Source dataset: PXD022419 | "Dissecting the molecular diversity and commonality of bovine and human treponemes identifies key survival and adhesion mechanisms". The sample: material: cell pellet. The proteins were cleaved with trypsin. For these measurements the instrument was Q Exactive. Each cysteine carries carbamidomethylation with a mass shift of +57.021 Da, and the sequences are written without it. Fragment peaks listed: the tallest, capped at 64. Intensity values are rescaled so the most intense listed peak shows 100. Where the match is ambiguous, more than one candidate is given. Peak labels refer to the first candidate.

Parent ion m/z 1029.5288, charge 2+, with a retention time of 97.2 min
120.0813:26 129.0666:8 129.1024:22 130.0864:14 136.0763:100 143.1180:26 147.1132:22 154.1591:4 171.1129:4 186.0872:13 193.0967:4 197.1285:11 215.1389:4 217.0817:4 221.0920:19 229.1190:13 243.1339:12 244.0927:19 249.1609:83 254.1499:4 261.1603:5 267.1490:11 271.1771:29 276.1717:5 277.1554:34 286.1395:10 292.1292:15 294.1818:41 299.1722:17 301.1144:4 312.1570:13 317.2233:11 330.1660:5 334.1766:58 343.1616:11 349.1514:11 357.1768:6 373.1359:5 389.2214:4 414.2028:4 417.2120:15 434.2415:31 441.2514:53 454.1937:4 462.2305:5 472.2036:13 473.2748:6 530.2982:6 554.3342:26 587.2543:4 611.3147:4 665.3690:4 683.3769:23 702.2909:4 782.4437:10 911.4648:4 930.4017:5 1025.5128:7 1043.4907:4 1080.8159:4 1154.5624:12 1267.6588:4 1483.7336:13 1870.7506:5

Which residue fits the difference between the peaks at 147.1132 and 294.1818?
The match is phenylalanine (F): gap 147.0686, residue mass 147.0684.

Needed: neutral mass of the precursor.
With 1.00728 as the proton mass, (m/z − 1.00728) × 2 = 2057.043 Da.

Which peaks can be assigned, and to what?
{"147.1132": "y1 +K", "294.1818": "y2 +F", "441.2514": "y3 +F", "554.3342": "y4 +I", "683.3769": "y5 +E", "782.4437": "y6 +V", "1267.6588": "y10", "1483.7336": "y12 +DT", "277.1554": "b2 +LY", "334.1766": "b3 +G", "462.2305": "b5 +AG", "129.1024": "y1-H2O", "130.0864": "y1-NH3", "276.1717": "y2-H2O", "665.3690": "y5-H2O", "249.1609": "a2", "434.2415": "a5", "129.0666": "int GA", "143.1180": "int GI-CO", "171.1129": "int GI", "186.0872": "int GAG", "193.0967": "int YG-CO", "197.1285": "int TL-H2O", "215.1389": "int TL", "217.0817": "int DT", "221.0920": "int YG", "229.1190": "int ID", "243.1339": "int LE", "244.0927": "int EN", "261.1603": "int IF", "286.1395": "int GID", "292.1292": "int YGA", "299.1722": "int GAGI", "312.1570": "int IDT-H2O", "330.1660": "int IDT", "343.1616": "int NEV", "349.1514": "int YGAG", "357.1768": "int LEN", "373.1359": "int ENE", "472.2036": "int ENEV", "120.0813": "imm. F", "136.0763": "imm. Y"}

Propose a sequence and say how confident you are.
LYGAGIDTLENEVEIFFK (almost certain)

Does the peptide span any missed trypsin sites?
No.

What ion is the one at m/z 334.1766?
Ion: b3. m/z: 334.1766. Corresponds to the first 3 residues (LYG), charge 1+.

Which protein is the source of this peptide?
D-lactate dehydrogenase (HMPREF9195_01426, A0AA87NM46, Treponema medium), residues 253 to 270.

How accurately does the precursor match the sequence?
The expected m/z is 1029.5251, making the error +3.6 ppm.